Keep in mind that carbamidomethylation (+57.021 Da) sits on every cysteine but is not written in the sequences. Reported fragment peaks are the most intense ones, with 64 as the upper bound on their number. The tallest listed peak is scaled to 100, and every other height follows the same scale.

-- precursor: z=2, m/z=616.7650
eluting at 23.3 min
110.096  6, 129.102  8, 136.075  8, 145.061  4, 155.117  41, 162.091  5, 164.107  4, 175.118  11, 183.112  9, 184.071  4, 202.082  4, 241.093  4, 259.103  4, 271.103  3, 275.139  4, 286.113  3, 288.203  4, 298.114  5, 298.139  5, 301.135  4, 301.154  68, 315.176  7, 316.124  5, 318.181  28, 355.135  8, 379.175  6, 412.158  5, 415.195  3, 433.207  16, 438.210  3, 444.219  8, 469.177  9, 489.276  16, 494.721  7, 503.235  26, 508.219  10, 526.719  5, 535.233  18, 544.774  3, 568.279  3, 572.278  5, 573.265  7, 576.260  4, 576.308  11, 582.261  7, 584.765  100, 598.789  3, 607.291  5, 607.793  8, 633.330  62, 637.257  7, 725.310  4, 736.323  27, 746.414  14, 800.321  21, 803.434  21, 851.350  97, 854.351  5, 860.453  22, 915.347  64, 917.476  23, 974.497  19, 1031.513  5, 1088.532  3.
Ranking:
  [Delta:H(2)C(2)]-YKDYEEGM[Oxidation]R 70%
  something else 30%
Peaks accounted for:
mz,ion
136.08,immonium Y
162.09,a1
175.12,y1
301.15,b2-NH3
315.18,y3-CH4SO
318.18,b2
379.18,y3
415.20,b3-H2O
433.21,b3
444.22,y4-CH4SO
508.22,y4
573.27,y5-CH4SO
584.77,precursor-CH4SO²⁺
637.26,y5
725.31,b5
736.32,y6-CH4SO
800.32,y6
851.35,y7-CH4SO
854.35,b6
915.35,y7

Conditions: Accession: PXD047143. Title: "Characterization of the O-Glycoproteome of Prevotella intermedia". Species: Prevotella intermedia ATCC 25611 = DSM 20706. Conditions of this sample: strain: ATCC 25611. The proteins underwent trypsin digestion. Acquisition instrument: Orbitrap Fusion Lumos.